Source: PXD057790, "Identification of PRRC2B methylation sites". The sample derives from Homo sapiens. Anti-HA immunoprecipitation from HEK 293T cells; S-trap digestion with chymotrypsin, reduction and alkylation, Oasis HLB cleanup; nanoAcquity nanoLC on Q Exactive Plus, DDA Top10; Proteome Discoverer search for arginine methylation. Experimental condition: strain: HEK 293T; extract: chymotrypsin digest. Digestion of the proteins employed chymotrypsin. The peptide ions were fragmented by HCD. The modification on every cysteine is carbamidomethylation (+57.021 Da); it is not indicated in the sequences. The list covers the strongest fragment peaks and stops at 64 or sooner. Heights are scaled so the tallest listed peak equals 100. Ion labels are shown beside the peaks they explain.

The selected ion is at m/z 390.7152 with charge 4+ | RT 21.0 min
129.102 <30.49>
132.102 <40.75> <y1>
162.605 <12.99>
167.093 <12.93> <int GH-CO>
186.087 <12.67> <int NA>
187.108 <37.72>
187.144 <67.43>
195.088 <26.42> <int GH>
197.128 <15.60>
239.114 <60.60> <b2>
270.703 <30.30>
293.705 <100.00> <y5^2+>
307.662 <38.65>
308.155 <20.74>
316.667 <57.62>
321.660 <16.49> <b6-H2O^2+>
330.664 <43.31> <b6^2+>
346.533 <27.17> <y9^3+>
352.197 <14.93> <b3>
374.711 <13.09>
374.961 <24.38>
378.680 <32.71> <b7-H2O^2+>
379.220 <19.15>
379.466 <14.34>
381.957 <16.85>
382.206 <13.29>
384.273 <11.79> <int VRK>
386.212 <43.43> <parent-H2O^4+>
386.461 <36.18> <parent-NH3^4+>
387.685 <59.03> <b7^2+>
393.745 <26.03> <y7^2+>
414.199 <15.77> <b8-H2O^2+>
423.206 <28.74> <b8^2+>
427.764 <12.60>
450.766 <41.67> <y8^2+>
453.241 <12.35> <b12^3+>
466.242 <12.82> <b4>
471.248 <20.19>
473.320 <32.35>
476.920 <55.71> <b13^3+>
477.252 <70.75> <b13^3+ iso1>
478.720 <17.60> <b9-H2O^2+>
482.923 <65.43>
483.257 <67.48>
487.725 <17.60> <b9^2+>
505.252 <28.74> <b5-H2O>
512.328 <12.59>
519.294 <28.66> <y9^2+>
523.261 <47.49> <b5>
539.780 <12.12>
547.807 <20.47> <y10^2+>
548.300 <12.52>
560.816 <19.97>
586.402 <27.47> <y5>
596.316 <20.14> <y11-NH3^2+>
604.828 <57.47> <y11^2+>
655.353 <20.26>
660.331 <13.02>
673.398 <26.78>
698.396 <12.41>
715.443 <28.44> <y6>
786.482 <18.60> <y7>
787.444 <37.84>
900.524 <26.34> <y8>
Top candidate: HTINGHNAEVRKAL
Chance of being right: 99%
Could also be: nothing close
PTMs: none
Formula: C66H110N24O20
Theoretical neutral mass: 1558.8328 Da
Intensity explained: 59%
Cleavages seen: 10 of 13
Taxon: Homo sapiens
Measured neutral mass: 1558.832 Da